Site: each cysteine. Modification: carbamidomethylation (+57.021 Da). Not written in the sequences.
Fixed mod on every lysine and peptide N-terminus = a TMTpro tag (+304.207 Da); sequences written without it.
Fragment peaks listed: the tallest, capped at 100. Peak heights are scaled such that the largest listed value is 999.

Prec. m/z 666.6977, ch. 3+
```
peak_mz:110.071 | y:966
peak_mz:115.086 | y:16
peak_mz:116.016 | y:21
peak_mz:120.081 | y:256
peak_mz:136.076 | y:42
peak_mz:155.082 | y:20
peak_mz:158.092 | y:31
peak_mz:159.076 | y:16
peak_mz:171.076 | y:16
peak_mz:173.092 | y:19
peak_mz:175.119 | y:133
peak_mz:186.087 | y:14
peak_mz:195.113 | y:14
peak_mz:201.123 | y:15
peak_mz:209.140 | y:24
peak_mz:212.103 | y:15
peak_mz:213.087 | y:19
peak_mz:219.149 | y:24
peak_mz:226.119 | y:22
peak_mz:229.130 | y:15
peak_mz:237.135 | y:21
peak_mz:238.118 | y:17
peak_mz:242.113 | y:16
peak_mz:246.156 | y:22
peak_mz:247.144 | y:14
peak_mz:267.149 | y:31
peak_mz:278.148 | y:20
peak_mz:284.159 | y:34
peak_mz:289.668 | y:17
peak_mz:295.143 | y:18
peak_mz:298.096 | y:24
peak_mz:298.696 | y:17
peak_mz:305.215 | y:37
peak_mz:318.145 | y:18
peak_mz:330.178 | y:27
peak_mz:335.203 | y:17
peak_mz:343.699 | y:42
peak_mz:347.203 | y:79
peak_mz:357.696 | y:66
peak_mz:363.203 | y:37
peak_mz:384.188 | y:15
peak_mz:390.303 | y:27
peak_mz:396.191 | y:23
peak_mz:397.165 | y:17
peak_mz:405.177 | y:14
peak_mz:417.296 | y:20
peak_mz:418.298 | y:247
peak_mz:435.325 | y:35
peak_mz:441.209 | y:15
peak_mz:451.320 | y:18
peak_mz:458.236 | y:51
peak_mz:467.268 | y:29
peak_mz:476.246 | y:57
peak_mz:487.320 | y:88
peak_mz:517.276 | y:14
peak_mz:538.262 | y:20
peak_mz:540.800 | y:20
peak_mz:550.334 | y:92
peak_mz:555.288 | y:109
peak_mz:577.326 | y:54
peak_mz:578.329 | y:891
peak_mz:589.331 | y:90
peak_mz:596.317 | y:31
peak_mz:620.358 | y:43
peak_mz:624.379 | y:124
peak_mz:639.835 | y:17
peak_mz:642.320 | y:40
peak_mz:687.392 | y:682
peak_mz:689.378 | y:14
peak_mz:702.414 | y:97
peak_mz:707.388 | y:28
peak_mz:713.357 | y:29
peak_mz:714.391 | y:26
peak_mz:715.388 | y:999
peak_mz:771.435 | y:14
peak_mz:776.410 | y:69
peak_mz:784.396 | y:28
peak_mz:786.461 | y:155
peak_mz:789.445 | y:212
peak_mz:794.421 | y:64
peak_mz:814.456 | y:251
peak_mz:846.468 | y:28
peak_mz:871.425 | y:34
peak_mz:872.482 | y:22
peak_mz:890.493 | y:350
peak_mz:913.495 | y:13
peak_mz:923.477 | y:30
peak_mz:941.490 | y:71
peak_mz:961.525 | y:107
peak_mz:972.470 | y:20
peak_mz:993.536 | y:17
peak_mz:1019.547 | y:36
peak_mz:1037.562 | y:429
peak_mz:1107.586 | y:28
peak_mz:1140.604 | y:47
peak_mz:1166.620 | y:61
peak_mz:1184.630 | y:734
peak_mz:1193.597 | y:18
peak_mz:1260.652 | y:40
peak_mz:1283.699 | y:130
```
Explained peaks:
* 715.388 = b(3)
* 110.071 = immonium H
* 578.329 = b(2)
* 1184.630 = y(10)
* 687.392 = a(3)
* 1037.562 = y(9)
* 890.493 = y(8)
* 120.081 = immonium F
* 814.456 = b(4)
* 418.298 = b(1)
* 789.445 = y(7)
* 786.461 = a(4)
* 175.119 = y(1)
* 1283.699 = y(11)
* 961.525 = b(5)
* 702.414 = y(6)
* 550.334 = a(2)
* 589.331 = y(5)
* 347.203 = y(3)
* 1166.620 = y(10)-H2O
* 476.246 = y(4)
* 458.236 = y(4)-H2O
* 305.215 = tag ion
* 1019.547 = y(9)-H2O
* 158.092 = y(1)-NH3
* 267.149 = FF-CO internal
* 596.317 = b(7)-H2O²⁺
* 330.178 = y(3)-NH3
* 390.303 = a(1)
* 298.096 = CH internal
* 219.149 = VF-CO internal
* 209.140 = HV-CO internal
* 396.191 = FFT internal
* 246.156 = y(2)
* 872.482 = y(8)-H2O
* 237.135 = HV internal
* 155.082 = TA-H2O internal
* 173.092 = TA internal
* 295.143 = FF internal
* 639.835 = b(8)-H2O²⁺
* 397.165 = CHV internal
* 201.123 = SL internal
* 229.130 = y(2)-NH3
* 771.435 = y(7)-H2O
* 247.144 = VF internal
Interpretation: LCHVFFTSLLETAR, 0.99
Modifications: only the fixed ones
Calculated monoisotopic mass: 1997.0729 Da
Explained intensity: 81%
Backbone bonds with an ion: 13 of 13
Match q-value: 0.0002
Source protein: Exocyst complex component 8 (Exoc8, O54924)
Location: 450-463
Precursor neutral mass: 1997.071 Da
Order not fixed by the main ion series: none

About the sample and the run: Species: Rattus norvegicus. Peptides were generated by digestion with trypsin. The peptides were measured on Q Exactive HF.